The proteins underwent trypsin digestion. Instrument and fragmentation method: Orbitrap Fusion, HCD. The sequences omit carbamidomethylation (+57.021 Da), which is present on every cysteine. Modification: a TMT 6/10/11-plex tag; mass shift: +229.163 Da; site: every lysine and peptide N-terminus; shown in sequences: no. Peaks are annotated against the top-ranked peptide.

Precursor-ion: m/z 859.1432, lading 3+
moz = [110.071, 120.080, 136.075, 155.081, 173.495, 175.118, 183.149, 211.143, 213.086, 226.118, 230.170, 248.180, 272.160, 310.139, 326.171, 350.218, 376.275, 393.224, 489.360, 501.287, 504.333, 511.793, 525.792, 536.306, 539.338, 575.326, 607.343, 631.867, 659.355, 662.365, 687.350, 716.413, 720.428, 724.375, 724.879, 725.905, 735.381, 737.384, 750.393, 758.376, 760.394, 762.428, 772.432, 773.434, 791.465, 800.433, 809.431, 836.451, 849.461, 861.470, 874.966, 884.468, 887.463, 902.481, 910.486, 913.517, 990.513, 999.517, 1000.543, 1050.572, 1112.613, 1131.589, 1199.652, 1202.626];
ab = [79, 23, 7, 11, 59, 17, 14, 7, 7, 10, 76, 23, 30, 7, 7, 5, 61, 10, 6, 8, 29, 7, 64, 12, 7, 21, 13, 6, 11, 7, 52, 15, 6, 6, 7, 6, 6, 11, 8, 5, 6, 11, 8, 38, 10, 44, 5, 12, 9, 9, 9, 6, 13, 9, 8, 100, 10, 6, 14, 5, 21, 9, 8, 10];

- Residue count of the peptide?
  Peptide length = 20 residues.

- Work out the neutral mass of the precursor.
  The value is 2574.408 Da, the product of (m/z − 1.00728) and 3.

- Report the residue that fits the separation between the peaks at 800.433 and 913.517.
  They sit 113.084 apart, and that matches leucine or isoleucine (L/I) (residue mass 113.084).

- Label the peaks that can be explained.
  376.275 y1 +K, 504.333 y2 +Q, 716.413 y4 +PD, 773.434 y5 +G, 902.481 y6 +E, 1112.613 y8 +PL, 1199.652 y9 +S, 501.287 b3 +DGV, 687.350 b5 +AD, 800.433 b6 +I, 913.517 b7 +L, 1050.572 b8 +H, 525.792 b8^2+, 575.326 b9^2+ +V, 631.867 b10^2+ +L, 884.468 y6-H2O, 659.355 a5, 155.081 GP internal, 183.149 PL-CO internal, 211.143 PL internal, 213.086 PD internal, 350.218 LHV internal, 110.071 immonium H, 230.170 tag ion

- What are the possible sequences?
  DGVADILHVLNSPLEGPDQK
Match confidence: 99%
Probably mixed in: GM[Oxidation]SLNLEPDNVGVVVFGNDK/3 at m/z 860.12, with 662.365 y4, 809.431 y5, 861.470 b6, 990.513 b7